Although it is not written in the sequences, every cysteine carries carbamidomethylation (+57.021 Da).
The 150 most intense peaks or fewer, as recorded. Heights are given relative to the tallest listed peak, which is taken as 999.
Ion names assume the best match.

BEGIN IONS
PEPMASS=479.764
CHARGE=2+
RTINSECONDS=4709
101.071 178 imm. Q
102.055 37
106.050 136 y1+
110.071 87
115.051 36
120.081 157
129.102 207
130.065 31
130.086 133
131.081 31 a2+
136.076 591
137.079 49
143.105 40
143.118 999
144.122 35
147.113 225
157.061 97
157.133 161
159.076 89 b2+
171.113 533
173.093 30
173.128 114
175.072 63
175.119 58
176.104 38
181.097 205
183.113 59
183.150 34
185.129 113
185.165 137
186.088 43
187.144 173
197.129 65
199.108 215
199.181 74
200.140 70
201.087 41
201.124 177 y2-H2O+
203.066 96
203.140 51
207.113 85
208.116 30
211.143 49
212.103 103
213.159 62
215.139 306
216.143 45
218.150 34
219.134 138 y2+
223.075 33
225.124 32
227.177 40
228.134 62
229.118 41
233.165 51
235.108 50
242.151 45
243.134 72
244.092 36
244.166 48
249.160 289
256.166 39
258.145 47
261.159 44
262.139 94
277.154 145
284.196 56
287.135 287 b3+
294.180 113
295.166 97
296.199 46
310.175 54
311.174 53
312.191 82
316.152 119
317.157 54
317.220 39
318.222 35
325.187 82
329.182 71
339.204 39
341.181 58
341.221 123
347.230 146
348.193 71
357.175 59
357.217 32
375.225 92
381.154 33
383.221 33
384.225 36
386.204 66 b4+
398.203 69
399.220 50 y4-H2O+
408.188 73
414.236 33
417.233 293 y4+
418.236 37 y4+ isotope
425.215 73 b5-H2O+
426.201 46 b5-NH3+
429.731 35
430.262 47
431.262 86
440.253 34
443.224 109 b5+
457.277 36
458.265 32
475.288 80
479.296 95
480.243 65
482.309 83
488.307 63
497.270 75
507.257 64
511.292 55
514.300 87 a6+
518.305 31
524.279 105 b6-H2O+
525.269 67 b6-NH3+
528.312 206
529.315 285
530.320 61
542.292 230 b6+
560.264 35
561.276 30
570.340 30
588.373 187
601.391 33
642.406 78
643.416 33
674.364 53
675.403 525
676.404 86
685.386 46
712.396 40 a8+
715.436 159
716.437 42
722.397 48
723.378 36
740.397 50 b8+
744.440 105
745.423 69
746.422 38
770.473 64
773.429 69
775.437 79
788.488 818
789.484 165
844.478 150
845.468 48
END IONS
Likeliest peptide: TGQVGVPTIS [good]
Modified residues: none | Elemental formula: C41H71N11O15 | Calculated mass: 957.5131 Da | Explained intensity: 15% | Cleavages seen: 7 of 9 | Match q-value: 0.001

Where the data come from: Enzyme used for proteolysis: trypsin. MS2 fragmentation method: HCD.